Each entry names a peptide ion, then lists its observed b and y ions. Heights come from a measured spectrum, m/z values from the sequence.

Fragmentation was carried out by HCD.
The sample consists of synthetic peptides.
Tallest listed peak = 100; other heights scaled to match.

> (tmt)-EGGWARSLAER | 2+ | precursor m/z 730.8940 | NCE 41
175.119, 100 = y1
304.162, 4 = y2
359.213, 23 = b1
375.199, 4 = y3
416.234, 6 = b2
443.740, 6 = b6²⁺
473.256, 15 = b3
488.283, 6 = y4
543.798, 4 = b8²⁺
551.791, 29 = y10²⁺
575.315, 15 = y5
579.317, 4 = b9²⁺
643.838, 16 = b10²⁺
659.335, 23 = b4
730.372, 32 = b5
886.473, 5 = b6
973.505, 4 = b7
1086.589, 9 = b8
1102.575, 5 = y10
1157.626, 3 = b9
1286.669, 30 = b10

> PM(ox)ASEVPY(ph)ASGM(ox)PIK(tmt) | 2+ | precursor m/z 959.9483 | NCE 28
245.095, 28 = b2
316.133, 25 = b3
376.276, 25 = y1
403.165, 16 = b4
532.207, 48 = b5
586.413, 33 = y3
631.276, 92 = b6
644.814, 16 = y9²⁺
694.348, 4 = y10²⁺
790.469, 7 = y5
877.501, 9 = y6
948.539, 7 = y7
1042.395, 3 = b9
1288.621, 100 = y9
1387.689, 14 = y10
1516.732, 3 = y11
1674.801, 3 = y13

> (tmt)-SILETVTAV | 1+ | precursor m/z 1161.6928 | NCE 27
317.202, 6 = b1
430.286, 24 = b2
543.370, 33 = b3
672.413, 62 = b4
773.461, 67 = b5
872.529, 100 = b6
973.577, 80 = b7
1044.614, 56 = b8

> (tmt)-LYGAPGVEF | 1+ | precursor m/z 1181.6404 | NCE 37
295.129, 1 = y2
343.254, 52 = b1
506.318, 40 = b2
548.271, 10 = y5
563.339, 100 = b3
634.376, 46 = b4
731.429, 2 = b5
788.450, 13 = b6
887.519, 4 = b7
1016.561, 2 = b8

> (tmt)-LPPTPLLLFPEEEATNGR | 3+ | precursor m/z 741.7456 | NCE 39
175.119, 5 = y1
232.140, 4 = y2
343.254, 21 = b1
346.183, 3 = y3
440.307, 4 = b2
447.231, 7 = y4
501.728, 16 = y9²⁺
518.268, 17 = y5
575.262, 2 = y10²⁺
638.407, 59 = b4
647.311, 14 = y6
776.353, 22 = y7
848.544, 56 = b6
905.396, 16 = y8
961.628, 21 = b7
1002.449, 100 = y9
1074.712, 9 = b8
1149.517, 22 = y10
1221.781, 3 = b9
1262.601, 8 = y11
1375.685, 2 = y12

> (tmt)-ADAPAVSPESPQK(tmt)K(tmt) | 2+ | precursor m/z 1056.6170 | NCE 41
301.207, 12 = b1
376.276, 12 = y1
416.234, 100 = b2
487.271, 35 = b3
584.324, 12 = b4
636.390, 6 = y7²⁺
655.361, 36 = b5
679.906, 3 = y8²⁺
733.534, 16 = y2
754.430, 19 = b6
813.485, 3 = y11²⁺
841.462, 13 = b7
861.592, 4 = y3
958.645, 42 = y4
1045.677, 18 = y5
1067.557, 5 = b9
1271.772, 26 = y7
1358.804, 15 = y8
1457.873, 5 = y9
1625.963, 7 = y11

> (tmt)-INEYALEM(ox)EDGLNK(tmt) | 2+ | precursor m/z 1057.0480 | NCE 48
343.254, 100 = b1
376.276, 45 = y1
457.297, 83 = b2
490.319, 27 = y2
586.340, 96 = b3
603.403, 4 = y3
660.424, 20 = y4
749.403, 48 = b4
775.451, 5 = y5
820.440, 30 = b5
904.494, 1 = y6
933.524, 7 = b6
1062.567, 3 = b7

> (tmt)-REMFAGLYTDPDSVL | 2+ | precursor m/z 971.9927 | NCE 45
132.102, 5 = y1
231.170, 12 = y2
386.271, 38 = b1
433.229, 5 = y4
515.314, 23 = b2
517.786, 36 = b7²⁺
530.282, 4 = y5
599.318, 15 = b8²⁺
646.354, 19 = b3
707.355, 17 = b10²⁺
793.423, 19 = b4
864.460, 17 = b5
921.481, 100 = b6
1034.565, 29 = b7
1298.677, 3 = b9
1413.703, 19 = b10